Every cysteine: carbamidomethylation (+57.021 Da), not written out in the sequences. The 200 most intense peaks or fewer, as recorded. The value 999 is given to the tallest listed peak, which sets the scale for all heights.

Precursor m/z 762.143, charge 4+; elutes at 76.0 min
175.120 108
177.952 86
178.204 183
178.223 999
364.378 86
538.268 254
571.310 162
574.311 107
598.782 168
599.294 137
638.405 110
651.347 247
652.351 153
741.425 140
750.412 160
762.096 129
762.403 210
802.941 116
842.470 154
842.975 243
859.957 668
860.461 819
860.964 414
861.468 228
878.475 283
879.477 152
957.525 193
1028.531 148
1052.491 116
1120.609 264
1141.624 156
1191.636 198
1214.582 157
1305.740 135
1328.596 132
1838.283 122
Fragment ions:
- 175.12: y1
- 538.27: y4
- 651.35: y5
- 750.41: y6
- 878.48: y7
- 1120.61: y8
- 1191.64: y9
- 859.96: y14²⁺
- 1214.58: b11
- 860.46: y7-H2O
- 598.78: b11-H2O²⁺
- 652.35: y5 isotope
- 861.47: y7-H2O isotope
- 879.48: y7 isotope
Proposed peptides:
#1 ASQQQKPEDTTIPSTELAK[GG]QVIEYAR	0.90
Modified residues: a diglycine remnant of ubiquitin on K19
Matched intensity: 47%
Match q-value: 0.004
Observed mass: 3044.543 Da
Peptide ends: one end was not made by the enzyme

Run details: The sample analysed here came from Homo sapiens. Conditions of this sample: strain: HEK293T; material: cells; genotype: mysterin wild type overexpression; extract: K-ε-GG ubiquitin remnant peptide enrichment. Proteolysis: trypsin. The instrument in this experiment was Orbitrap Fusion Lumos; ions were fragmented by HCD.